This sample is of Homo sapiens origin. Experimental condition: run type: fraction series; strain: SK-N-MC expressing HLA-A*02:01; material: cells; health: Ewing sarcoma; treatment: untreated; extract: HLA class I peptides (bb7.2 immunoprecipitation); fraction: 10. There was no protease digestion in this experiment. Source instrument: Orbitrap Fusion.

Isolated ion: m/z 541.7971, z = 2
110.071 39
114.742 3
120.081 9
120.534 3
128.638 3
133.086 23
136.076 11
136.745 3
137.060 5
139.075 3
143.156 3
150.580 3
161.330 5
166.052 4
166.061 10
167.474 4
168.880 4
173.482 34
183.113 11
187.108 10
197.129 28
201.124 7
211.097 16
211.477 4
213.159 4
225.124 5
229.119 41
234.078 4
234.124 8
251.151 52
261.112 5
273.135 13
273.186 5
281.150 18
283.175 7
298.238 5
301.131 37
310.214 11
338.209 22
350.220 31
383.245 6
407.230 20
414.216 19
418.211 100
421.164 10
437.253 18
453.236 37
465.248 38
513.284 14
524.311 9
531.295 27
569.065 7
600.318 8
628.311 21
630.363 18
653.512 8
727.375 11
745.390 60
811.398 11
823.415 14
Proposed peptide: [-17.0265]-QLLDVIHYV (high)
PTMs: cyclisation to pyroglutamate on the N-terminus
Calculated monoisotopic mass: 1081.5808 Da
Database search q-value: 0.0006
Protein's organism: Homo sapiens
Order taken from the database: Q1-L2, Y8-V9
Identified fragments: 110.071 immonium H, 136.076 immonium Y, 197.129 a2, 225.124 b2, 281.150 y2, 310.214 a3, 338.209 b3, 350.220 VIH internal, 414.216 IHY internal, 418.211 y3, 453.236 b4, 465.248 DVIH internal, 513.284 y4-H2O, 531.295 y4, 630.363 y5, 727.375 y6-H2O, 745.390 y6